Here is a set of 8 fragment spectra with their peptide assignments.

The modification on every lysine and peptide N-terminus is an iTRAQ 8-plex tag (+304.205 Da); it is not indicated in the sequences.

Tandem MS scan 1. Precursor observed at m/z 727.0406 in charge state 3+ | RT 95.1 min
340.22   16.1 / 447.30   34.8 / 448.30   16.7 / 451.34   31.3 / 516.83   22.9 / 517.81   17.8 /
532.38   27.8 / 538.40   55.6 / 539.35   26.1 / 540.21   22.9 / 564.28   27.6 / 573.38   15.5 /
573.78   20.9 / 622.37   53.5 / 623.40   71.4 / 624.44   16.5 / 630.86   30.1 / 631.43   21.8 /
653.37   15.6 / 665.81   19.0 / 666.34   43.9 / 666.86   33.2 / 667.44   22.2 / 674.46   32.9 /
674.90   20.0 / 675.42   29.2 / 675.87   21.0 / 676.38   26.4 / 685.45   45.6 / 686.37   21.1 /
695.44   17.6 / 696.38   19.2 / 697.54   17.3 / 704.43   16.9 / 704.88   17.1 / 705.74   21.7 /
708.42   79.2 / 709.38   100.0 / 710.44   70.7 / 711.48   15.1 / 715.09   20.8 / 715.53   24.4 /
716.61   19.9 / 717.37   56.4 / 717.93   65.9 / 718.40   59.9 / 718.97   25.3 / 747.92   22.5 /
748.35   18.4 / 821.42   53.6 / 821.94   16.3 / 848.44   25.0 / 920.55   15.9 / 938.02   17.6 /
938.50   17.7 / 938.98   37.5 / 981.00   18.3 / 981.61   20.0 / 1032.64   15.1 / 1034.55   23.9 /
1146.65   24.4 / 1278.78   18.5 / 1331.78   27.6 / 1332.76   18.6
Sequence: EQLDNQLDAYM(ox)SK (90%)
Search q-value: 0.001; Stretches of unproven order: E1-D4, N5-Q6
Labelled peaks:
- 538.40: y2+
- 821.42: b11++
- 685.45: y3+
- 666.34: b9++
- 451.34: y1+
- 630.86: b8++
- 1331.78: b9+
- 539.35: y2+ M+1
- 848.44: y4+
- 1034.55: y6+
- 516.83: b6++
- 747.92: b10++
- 686.37: y3+ M+1
- 1332.76: b9+ M+1
- 695.44: y9++
- 573.38: b7++
- 1032.64: b6+

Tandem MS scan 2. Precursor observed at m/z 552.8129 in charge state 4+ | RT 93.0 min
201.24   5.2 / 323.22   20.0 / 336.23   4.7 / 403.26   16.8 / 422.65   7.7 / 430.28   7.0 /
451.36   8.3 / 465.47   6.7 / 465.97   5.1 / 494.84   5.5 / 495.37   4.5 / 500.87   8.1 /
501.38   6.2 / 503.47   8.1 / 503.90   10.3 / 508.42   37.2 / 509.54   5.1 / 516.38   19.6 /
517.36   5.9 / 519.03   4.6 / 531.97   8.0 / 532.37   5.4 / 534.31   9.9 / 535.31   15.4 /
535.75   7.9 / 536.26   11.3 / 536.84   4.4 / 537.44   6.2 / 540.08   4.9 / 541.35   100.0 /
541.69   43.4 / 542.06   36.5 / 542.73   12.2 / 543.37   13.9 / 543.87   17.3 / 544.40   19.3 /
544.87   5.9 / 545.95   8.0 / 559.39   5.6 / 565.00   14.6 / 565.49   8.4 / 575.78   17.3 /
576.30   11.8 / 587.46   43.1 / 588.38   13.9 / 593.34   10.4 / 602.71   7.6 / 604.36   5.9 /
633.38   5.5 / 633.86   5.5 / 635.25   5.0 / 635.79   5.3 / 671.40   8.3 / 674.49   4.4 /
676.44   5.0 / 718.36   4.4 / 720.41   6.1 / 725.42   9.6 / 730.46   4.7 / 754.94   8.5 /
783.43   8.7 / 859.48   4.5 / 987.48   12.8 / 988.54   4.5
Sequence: ANDDLKENIAIVER (90%)
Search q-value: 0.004; Stretches of unproven order: A1-D4, L5-N8, V12-R14
Labelled peaks:
- 587.46: y5+
- 516.38: y4+
- 403.26: y3+
- 754.94: b8++
- 720.41: b4+
- 517.36: y4+ M+1

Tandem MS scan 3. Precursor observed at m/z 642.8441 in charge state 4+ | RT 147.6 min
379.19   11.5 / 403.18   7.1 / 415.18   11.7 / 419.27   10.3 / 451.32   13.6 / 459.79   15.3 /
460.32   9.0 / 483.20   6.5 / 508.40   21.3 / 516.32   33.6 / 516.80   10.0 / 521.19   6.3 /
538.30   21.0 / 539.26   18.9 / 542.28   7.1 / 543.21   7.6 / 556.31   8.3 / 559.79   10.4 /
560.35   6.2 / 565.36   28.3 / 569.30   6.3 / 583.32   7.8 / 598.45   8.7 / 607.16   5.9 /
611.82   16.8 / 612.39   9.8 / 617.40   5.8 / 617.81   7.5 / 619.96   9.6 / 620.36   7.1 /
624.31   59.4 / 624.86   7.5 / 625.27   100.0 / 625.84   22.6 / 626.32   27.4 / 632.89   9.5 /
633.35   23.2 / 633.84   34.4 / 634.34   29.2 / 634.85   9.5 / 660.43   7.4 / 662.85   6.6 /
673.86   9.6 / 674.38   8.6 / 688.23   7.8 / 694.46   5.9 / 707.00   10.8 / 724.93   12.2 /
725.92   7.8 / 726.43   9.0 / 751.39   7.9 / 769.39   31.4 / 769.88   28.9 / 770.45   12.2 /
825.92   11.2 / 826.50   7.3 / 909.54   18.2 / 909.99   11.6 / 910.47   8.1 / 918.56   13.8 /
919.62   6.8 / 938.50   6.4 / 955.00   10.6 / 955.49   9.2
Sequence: NLQEEISDLTEQLGEGGK (99%)
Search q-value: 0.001; Stretches of unproven order: L2-Q3, S7-L9, T10-L13
Labelled peaks:
- 516.32: b6++
- 769.39: y12++
- 565.36: y3+
- 508.40: y2+
- 909.54: b13++
- 611.82: y9++
- 918.56: b5+
- 451.32: y1+
- 825.92: y13++
- 955.00: y15++
- 419.27: b1+
- 673.86: b9++
- 751.39: y5+
- 660.43: b3+
- 919.62: b5+ M+1
- 694.46: y4+

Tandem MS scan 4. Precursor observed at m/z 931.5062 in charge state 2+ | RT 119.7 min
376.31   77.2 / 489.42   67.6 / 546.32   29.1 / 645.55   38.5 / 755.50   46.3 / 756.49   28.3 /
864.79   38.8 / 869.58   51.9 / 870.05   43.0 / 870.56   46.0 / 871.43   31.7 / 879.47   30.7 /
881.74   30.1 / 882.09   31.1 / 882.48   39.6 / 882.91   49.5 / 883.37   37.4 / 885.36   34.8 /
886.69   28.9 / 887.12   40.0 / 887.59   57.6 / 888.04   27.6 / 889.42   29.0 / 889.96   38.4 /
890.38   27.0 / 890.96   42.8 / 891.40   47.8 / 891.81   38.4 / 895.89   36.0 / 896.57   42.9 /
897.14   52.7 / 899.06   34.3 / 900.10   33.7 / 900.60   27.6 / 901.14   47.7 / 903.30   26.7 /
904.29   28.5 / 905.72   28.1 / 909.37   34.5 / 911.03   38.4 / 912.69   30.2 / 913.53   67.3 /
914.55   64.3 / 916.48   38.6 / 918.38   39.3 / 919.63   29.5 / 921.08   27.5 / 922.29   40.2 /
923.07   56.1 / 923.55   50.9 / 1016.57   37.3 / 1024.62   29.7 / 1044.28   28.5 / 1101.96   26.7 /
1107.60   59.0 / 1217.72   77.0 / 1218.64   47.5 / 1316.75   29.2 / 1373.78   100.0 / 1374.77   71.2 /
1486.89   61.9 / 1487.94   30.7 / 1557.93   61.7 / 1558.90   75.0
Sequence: AIGVSNFNPLQIER (99%)
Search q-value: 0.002; Stretches of unproven order: S5-N6, P9-I12, E13-R14
Labelled peaks:
- 1373.78: y12+
- 376.31: b1+
- 1217.72: y10+
- 1558.90: b12+
- 1374.77: y12+ M+1
- 489.42: b2+
- 1486.89: y13+
- 1107.60: b8+
- 869.58: y7+
- 1218.64: y10+ M+1
- 755.50: y6+
- 922.29: prec-H2O++
- 645.55: b4+
- 1016.57: y8+
- 1487.94: y13+ M+1
- 1316.75: y11+
- 546.32: b3+
- 756.49: y6+ M+1

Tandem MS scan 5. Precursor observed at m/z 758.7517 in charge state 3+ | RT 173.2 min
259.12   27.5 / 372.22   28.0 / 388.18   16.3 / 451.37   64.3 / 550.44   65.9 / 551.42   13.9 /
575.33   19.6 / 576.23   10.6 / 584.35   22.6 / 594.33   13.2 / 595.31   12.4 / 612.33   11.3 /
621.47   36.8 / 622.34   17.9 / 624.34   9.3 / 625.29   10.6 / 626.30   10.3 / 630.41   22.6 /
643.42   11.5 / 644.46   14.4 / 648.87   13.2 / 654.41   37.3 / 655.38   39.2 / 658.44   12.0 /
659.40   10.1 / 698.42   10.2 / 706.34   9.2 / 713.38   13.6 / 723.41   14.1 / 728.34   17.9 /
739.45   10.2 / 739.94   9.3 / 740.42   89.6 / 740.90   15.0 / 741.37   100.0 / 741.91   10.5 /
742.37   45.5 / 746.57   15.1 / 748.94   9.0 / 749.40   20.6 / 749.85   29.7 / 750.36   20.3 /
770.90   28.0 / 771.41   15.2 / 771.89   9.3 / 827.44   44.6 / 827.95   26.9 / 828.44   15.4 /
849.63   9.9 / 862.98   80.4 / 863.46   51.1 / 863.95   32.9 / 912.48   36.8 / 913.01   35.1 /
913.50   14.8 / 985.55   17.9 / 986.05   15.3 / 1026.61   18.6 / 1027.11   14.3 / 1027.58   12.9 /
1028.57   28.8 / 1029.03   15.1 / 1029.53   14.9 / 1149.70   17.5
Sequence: ADM(ox)VIEAVFEDLAVK (90%)
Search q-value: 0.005; Stretches of unproven order: A1-V8, F9-E10
Labelled peaks:
- 862.98: b13++
- 550.44: y2+
- 451.37: y1+
- 827.44: b12++
- 621.47: y3+
- 912.48: b14++
- 770.90: b11++
- 575.33: b8++
- 622.34: y3+ M+1
- 1149.70: b8+
- 551.42: y2+ M+1
- 713.38: b10++ or y10++
- 648.87: b9++ or y9++
- 849.63: y5+

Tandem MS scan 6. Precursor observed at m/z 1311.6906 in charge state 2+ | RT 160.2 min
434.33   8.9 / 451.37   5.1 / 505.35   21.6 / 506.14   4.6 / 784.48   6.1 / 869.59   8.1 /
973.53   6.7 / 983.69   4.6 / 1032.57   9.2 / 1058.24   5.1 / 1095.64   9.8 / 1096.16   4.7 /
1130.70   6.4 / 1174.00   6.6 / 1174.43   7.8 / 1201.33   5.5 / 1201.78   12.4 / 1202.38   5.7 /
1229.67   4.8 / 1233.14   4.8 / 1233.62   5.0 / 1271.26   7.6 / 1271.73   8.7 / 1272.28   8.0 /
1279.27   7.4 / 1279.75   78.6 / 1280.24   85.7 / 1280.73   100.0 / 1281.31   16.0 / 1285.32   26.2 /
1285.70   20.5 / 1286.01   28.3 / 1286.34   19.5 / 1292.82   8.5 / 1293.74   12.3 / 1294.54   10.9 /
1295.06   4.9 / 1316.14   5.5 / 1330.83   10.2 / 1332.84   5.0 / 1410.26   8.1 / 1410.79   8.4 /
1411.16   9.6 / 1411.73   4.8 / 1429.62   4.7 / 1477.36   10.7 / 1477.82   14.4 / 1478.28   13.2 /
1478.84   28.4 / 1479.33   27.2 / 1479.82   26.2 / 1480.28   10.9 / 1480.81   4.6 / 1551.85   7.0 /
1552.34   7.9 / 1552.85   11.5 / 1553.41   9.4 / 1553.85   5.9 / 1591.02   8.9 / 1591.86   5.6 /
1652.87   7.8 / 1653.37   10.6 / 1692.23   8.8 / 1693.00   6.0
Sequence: EAPGPINFTVFLTM(ox)FGEK (90%)
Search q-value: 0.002; Stretches of unproven order: P3-I6, T9-V10, T13-M14, F15-E17
Labelled peaks:
- 505.35: b2+
- 1477.82: b11+
- 1330.83: b10+
- 1032.57: y6+
- 434.33: b1+
- 1591.02: b12+
- 1292.82: y8+
- 869.59: b6+
- 973.53: y14-H2O++
- 1130.70: b8+
- 784.48: y4+
- 1591.86: b12+ M+1
- 451.37: y1+
- 983.69: b7+

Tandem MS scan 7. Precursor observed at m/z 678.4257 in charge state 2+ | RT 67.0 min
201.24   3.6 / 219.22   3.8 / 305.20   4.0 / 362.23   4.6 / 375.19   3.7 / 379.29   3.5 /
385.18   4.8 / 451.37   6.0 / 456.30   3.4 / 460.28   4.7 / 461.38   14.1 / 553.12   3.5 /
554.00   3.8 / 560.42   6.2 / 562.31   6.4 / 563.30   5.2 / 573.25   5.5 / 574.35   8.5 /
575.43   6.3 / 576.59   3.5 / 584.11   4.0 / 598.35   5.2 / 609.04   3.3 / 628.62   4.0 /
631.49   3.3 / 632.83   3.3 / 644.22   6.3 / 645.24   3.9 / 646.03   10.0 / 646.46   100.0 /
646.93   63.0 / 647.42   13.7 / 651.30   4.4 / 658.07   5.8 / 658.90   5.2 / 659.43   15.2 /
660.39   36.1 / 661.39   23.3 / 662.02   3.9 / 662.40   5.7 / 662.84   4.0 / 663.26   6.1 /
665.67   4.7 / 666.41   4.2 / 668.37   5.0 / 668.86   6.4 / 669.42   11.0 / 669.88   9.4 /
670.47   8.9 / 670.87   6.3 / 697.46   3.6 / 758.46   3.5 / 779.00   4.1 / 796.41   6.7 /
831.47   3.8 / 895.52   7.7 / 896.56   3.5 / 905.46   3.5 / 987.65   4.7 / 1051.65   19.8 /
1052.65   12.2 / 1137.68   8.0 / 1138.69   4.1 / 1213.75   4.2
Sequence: GVVVVM(ox)K (90%)
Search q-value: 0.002; Stretches of unproven order: none
Labelled peaks:
- 659.43: b4+
- 461.38: b2+
- 669.42: prec-H2O++
- 895.52: y5+
- 796.41: y4+
- 560.42: b3+
- 451.37: y1+
- 598.35: y2+
- 362.23: b1+
- 697.46: y3+
- 905.46: b6+
- 758.46: b5+
- 896.56: y5+ M+1
- 631.49: a4+

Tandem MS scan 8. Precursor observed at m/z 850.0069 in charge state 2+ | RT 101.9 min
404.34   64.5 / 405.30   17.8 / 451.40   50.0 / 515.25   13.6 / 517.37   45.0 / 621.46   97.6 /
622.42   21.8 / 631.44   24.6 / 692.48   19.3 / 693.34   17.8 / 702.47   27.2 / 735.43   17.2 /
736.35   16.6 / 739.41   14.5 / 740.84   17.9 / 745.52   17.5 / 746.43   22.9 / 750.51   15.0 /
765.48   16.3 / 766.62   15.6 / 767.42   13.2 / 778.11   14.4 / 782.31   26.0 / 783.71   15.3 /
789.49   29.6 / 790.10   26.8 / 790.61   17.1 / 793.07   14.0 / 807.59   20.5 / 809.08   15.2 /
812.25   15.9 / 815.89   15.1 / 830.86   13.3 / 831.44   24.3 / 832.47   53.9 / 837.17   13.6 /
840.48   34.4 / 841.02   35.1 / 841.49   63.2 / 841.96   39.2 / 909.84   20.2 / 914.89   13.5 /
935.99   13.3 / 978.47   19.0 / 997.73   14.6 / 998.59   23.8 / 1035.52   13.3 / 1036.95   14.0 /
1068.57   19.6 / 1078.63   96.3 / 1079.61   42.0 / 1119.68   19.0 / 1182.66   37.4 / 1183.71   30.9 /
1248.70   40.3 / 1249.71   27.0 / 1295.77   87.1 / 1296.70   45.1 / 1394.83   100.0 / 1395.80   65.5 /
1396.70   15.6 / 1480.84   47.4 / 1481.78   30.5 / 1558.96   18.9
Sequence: VINAFNDGLK (99%)
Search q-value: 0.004; Stretches of unproven order: F5-D7, G8-L9
Labelled peaks:
- 621.46: y3+
- 1078.63: b7+
- 1295.77: y9+
- 404.34: b1+
- 841.49: prec-H2O++
- 832.47: b5-NH3+ or y5-H2O+
- 451.40: y1+
- 1296.70: y9+ M+1
- 517.37: b2+
- 1079.61: b7+ M+1
- 1248.70: b9+
- 1182.66: y8+
- 1183.71: y8+ M+1
- 702.47: b4+
- 1249.71: b9+ M+1
- 631.44: b3+
- 831.44: b5-H2O+
- 622.42: y3+ M+1
- 1068.57: y7+
- 405.30: b1+ M+1
- 997.73: y6+

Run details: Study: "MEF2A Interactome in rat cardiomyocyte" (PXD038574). The sample analysed here came from Rattus norvegicus. Sample details: strain: Sprague Dawley; material: primary neonatal cardiomyocytes; treatment: anti-Flag immunoprecipitation; medium: DMEM/F12 with 10% fetal bovine serum; mixed conditions: 3 Flag-MEF2A transfected and 3 non-transfected control IPs. The digest was prepared with trypsin. Precursors were fragmented using CID; instrument: Orbitrap Fusion. The fragment scans are low resolution (about ±0.5 m/z).